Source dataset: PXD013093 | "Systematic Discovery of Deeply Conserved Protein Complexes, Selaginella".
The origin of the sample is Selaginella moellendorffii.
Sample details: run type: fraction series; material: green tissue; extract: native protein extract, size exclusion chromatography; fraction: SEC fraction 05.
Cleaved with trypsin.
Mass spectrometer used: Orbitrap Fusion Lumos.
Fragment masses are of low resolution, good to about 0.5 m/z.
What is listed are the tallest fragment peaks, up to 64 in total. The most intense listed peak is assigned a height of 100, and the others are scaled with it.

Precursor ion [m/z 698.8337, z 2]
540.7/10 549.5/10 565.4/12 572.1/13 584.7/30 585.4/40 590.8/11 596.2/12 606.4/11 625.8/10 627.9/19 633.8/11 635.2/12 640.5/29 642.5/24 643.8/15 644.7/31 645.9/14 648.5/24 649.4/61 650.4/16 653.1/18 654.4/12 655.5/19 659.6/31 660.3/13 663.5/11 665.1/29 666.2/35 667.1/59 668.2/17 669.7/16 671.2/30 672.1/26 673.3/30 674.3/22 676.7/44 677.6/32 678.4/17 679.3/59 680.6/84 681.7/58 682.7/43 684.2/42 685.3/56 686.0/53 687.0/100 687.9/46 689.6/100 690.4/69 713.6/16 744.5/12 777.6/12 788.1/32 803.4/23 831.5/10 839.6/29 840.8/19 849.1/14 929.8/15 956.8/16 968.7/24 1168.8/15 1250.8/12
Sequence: VEAEEHPEISEK - very strong, 98%
Calculated monoisotopic mass: 1395.6518 Da | Precursor mass error: +0.8 ppm | Cleavages seen: 3 of 11 | Observed mass: 1395.653 Da | Residues whose order the peaks leave open: E4-K12
Peak identities:
540.7/10(unknown) 549.5/10(y9^2) 565.4/12(unknown) 572.1/13(unknown) 584.7/30(y10^2) 585.4/40(unknown) 590.8/11(unknown) 596.2/12(unknown) 606.4/11(unknown) 625.8/10(unknown) 627.9/19(unknown) 633.8/11(unknown) 635.2/12(unknown) 640.5/29(unknown) 642.5/24(unknown) 643.8/15(unknown) 644.7/31(unknown) 645.9/14(unknown) 648.5/24(unknown) 649.4/61(y11^2) 650.4/16(unknown) 653.1/18(unknown) 654.4/12(unknown) 655.5/19(unknown) 659.6/31(unknown) 660.3/13(unknown) 663.5/11(unknown) 665.1/29(unknown) 666.2/35(unknown) 667.1/59(unknown) 668.2/17(unknown) 669.7/16(unknown) 671.2/30(unknown) 672.1/26(unknown) 673.3/30(unknown) 674.3/22(unknown) 676.7/44(unknown) 677.6/32(unknown) 678.4/17(unknown) 679.3/59(unknown) 680.6/84(unknown) 681.7/58(unknown) 682.7/43(unknown) 684.2/42(unknown) 685.3/56(unknown) 686.0/53(unknown) 687.0/100(unknown) 687.9/46(unknown) 689.6/100(prec-18^2) 690.4/69(unknown) 713.6/16(unknown) 744.5/12(unknown) 777.6/12(unknown) 788.1/32(unknown) 803.4/23(unknown) 831.5/10(unknown) 839.6/29(unknown) 840.8/19(unknown) 849.1/14(unknown) 929.8/15(unknown) 956.8/16(unknown) 968.7/24(unknown) 1168.8/15(unknown) 1250.8/12(unknown)